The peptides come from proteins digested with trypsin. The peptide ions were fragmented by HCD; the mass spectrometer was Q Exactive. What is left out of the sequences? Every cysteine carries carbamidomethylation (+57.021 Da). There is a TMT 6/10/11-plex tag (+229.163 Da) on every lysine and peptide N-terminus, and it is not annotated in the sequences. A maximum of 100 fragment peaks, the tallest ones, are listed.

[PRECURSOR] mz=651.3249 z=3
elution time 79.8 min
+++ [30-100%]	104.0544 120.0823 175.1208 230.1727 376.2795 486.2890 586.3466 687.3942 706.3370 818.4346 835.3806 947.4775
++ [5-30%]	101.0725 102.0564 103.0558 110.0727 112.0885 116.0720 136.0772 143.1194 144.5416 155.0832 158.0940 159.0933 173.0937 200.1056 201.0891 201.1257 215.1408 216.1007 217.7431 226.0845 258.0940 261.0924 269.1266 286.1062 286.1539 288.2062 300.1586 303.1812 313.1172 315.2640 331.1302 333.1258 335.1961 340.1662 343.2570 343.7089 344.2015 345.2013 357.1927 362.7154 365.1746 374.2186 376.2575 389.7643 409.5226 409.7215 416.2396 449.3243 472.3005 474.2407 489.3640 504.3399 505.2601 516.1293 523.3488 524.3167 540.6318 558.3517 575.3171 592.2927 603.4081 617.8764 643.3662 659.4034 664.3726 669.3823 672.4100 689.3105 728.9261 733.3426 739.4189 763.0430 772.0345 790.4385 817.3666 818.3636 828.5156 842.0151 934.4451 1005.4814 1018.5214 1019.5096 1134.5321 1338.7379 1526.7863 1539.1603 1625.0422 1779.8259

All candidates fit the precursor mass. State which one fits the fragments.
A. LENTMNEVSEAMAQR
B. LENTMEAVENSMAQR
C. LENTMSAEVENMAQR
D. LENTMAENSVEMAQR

Best fit: B
A count of matched b and y ions gives 10 for A, 17 for B, 10 for C and 12 for D.

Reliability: 99%
Fragment matches:
687.3942: b_4
104.0544: imm M
230.1727: tag ion
175.1208: y_1
835.3806: y_7
706.3370: y_6
586.3466: b_3
947.4775: b_6
818.4346: b_5
102.0564: imm E
1018.5214: b_7
659.4034: a_4
472.3005: b_2
669.3823: b_4-H2O
343.2570: b_1
374.2186: y_3
261.0924: int(ME)
592.2927: y_5
286.1539: y_2-NH3
689.3105: y_6-NH3
158.0940: y_1-NH3
1005.4814: y_9
1134.5321: y_10
934.4451: y_8
313.1172: int(ENS-H2O)
200.1056: int(AQ)
790.4385: a_5
101.0725: imm Q
173.0937: int(EA-CO)
201.0891: int(EA)
357.1927: y_3-NH3
558.3517: a_3
333.1258: int(NSM)
315.2640: a_1
303.1812: y_2
505.2601: y_4
300.1586: int(EAV)
817.3666: y_7-H2O
112.0885: imm R-NH3
331.1302: int(ENS)
216.1007: int(NT)